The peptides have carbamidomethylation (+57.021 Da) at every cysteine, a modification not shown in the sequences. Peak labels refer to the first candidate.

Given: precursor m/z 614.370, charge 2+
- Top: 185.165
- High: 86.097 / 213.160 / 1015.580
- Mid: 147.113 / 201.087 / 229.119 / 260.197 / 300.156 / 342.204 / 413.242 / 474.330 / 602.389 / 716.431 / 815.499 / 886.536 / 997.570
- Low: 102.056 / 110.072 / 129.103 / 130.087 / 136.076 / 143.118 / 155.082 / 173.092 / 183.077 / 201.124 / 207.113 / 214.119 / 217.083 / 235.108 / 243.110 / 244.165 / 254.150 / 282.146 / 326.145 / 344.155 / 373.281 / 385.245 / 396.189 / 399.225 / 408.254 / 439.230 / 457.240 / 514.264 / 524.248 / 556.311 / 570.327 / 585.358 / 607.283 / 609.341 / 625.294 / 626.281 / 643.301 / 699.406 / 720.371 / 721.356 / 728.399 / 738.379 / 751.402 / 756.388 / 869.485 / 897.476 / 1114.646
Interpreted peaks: y1 +K (147.113) | y2 +L (260.197) | y3 +L (373.281) | y4 +T (474.330) | y5 +Q (602.389) | y6 +N (716.431) | y7 +V (815.499) | y7 2+ (408.254) | y8 +A (886.536) | y9 +E (1015.580) | y10 +V (1114.646) | b2 +LV (213.160) | b3 +E (342.204) | b4 +A (413.242) | y1-H2O (129.103) | y1-NH3 (130.087) | y5-NH3 (585.358) | y6-NH3 (699.406) | y9-H2O (997.570) | a2 (185.165) | a4 (385.245) | internal-EA-CO (173.092) | internal-EA-H2O (183.077) | internal-EA (201.087) | internal-VE-CO (201.124) | internal-VN (214.119) | internal-VE (229.119) | internal-NQ (243.110) | internal-VEA-H2O (282.146) | internal-VEA (300.156) | internal-NQT-H2O (326.145) | internal-NQT (344.155) | internal-VEAV (399.225) | internal-NQTL (457.240) | imm L/I (86.097) | imm E (102.056)
Leading candidate: LVEAVNQTLLK 99%
Modified residues: none
Chemical formula: C55H98N14O17
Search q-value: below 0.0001
From protein: Transporter substrate-binding domain-containing protein (GPY51_18500, A0A6L9JT05)
Taxon: Photorhabdus laumondii
Measured neutral mass: 1226.725 Da

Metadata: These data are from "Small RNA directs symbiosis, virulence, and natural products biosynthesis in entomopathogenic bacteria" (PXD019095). Derived from Photorhabdus laumondii. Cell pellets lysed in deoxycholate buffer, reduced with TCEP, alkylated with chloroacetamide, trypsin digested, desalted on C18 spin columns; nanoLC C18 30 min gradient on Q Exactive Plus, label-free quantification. Digestion protease: trypsin.